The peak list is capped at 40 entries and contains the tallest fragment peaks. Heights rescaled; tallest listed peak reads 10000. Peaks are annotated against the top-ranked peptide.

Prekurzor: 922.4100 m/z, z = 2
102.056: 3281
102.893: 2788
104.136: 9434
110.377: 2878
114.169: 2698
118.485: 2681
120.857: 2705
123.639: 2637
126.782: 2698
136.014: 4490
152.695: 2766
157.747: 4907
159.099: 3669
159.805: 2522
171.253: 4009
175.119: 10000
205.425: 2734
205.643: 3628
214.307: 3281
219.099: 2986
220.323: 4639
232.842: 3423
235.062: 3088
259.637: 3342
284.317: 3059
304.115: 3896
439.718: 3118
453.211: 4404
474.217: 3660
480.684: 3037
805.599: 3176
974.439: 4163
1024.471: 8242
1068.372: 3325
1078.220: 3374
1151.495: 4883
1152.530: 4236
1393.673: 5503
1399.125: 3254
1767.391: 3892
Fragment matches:
mz,ion
175.119,y1 +R
453.211,y3 +YD
1024.471,y8
1152.530,y9 +Q
1393.673,y11 +LQ
304.115,b3 +SSE
102.056,immonium E
Sequence: SSEM[Oxidation]LQQSLQQDYDR, 90%
Mods: oxidation on M4
Chemical formula: C74H118N22O31S
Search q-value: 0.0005
Source protein: Lysine-rich nucleolar protein 1 (Knop1, Q9Z2Q2)
Residues: 428-442
Taxon: Mus musculus
Neutral mass: 1842.805 Da

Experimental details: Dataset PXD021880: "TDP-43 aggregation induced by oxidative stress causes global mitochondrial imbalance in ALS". Taxonomy: Mus musculus. Proteins were digested with trypsin. Instrument of acquisition: Q Exactive HF. These are deconvoluted peaks, so an ion of higher charge, the precursor included, can appear at its 1+ m/z.